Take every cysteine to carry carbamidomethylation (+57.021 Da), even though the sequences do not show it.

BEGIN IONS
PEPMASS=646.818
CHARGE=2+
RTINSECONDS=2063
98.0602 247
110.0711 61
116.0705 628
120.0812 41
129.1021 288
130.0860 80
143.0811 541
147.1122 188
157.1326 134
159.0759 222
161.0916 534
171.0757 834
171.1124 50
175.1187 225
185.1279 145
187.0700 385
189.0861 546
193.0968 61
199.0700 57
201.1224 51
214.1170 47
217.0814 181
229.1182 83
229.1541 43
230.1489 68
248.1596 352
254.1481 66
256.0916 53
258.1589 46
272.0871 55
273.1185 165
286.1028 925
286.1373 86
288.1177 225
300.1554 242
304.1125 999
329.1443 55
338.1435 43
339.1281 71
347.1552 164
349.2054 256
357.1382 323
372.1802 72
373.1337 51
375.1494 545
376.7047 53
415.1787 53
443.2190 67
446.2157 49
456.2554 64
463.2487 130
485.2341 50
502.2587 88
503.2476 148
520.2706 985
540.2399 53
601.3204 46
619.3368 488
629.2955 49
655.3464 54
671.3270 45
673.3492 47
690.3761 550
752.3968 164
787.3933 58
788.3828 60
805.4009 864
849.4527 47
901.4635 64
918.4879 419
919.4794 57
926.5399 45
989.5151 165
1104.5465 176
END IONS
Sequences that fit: {"STDALDAVGNTTK": "very high, 99%"}
Formula: C52H89N15O23 | Monoisotopic mass: 1291.6256 Da | Intensity explained: 79% | Bond coverage: 11 of 12 | Precursor neutral mass: 1291.621 Da
Annotated peaks: y1 147.1122, y2 248.1596, y3 349.2054, y4 463.2487, y5 520.2706, y6 619.3368, y7 690.3761, y8 805.4009, y9 918.4879, y10 989.5151, y11 1104.5465, b2 189.0861, b3 304.1125, b4 375.1494, y1-H2O 129.1021, y1-NH3 130.0860, y2-H2O 230.1489, y5-H2O 502.2587, y5-NH3 503.2476, y7-NH3 673.3492, y8-H2O 787.3933, y9-NH3 901.4635, b2-H2O 171.0757, b3-H2O 286.1028, b4-H2O 357.1382, a2 161.0916, a4 347.1552, internal AL-CO 157.1326, internal DA-CO 159.0759, internal AV 171.1124, internal AL 185.1279, internal DA 187.0700, internal TD-H2O 199.0700, internal LD-CO 201.1224, internal TD 217.0814, internal LD 229.1182, internal GNT 273.1185, internal DAV 286.1373, internal TDA 288.1177, internal DAL 300.1554, internal DALD 415.1787

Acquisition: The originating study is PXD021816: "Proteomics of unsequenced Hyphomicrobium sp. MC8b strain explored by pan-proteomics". Species of origin: Hyphomicrobium sp. MC8b. Sample details: strain: MC8b; material: cells; medium: mineral minimal medium; time: exponential phase; genome: PRJEB40967. The protease used was trypsin. MS/MS acquired on Q Exactive HF.